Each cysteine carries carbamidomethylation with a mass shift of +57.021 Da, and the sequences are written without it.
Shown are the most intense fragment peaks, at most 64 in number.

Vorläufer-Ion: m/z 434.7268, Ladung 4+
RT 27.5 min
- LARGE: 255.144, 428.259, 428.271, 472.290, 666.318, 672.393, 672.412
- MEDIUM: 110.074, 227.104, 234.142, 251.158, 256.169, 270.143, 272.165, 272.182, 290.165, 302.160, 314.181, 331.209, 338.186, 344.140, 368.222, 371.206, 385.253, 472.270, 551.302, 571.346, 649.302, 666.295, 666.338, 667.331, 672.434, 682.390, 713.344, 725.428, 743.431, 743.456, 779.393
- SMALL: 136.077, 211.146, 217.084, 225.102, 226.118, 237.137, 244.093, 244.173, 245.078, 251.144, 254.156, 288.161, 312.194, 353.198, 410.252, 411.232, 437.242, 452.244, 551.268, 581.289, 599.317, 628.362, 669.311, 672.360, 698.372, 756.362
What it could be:
- VGVVDEVVPEDQVHSK - 90%
Mods: none | Calculated monoisotopic mass: 1734.8788 Da | Precursor error: -0.4 ppm | Matched intensity: 8% | Backbone bonds with an ion: 5 of 15 | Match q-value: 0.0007 | From protein: Enoyl-CoA delta isomerase 1, mitochondrial (Eci1, P42125) | Organism: Mus musculus | Precursor neutral mass: 1734.878 Da | Order not shown by the fragments: V1-V3, V4-V7, V8-E10, D11-V13, S15-K16
Peak labels: [(110.074, "imm H"), (234.142, "y2"), (256.169, "b3"), (353.198, "y3-H2O"), (371.206, "y3"), (452.244, "b5-H2O"), (581.289, "b6-H2O"), (698.372, "b7"), (713.344, "y6")]

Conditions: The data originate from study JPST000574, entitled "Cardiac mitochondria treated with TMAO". Species sampled: Mus musculus. Recorded for this sample: run type: fraction series; material: cardiac mitochondria; extract: SDS-PAGE in-gel tryptic digest. Cleavage enzyme: trypsin. Analysis was carried out on TripleTOF 5600.